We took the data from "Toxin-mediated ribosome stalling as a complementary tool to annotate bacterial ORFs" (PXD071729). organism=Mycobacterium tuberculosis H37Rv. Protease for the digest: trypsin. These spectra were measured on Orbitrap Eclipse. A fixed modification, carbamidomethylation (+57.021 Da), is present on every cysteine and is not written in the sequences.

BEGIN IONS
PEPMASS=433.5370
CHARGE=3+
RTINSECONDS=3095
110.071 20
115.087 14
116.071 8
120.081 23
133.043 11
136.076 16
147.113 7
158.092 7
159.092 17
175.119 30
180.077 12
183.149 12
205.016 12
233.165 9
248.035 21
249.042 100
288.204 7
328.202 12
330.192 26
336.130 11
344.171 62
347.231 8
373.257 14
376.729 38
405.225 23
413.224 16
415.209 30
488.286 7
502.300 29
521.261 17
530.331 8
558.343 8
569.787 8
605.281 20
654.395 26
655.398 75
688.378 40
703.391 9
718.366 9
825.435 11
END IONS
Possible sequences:
1. CPSEHWEVVR (99%)
Calculated mass: 1297.5874 Da
Matched intensity: 26%
Cleavages seen: 7 of 9
From protein: Riboflavin synthase (ribE, P9WK35)
Organism: Mycobacterium tuberculosis
Order taken from the database: S3-E4
Peak assignments: y_5 at 688.378; y_1 at 175.119; y_4 at 502.300; imm H at 110.071; imm W at 159.092; y_8(2+) at 521.261; y_6(2+) at 413.224; y_3 at 373.257; y_6 at 825.435; a_1 at 133.043; y_9(2+) at 569.787; y_1-NH3 at 158.092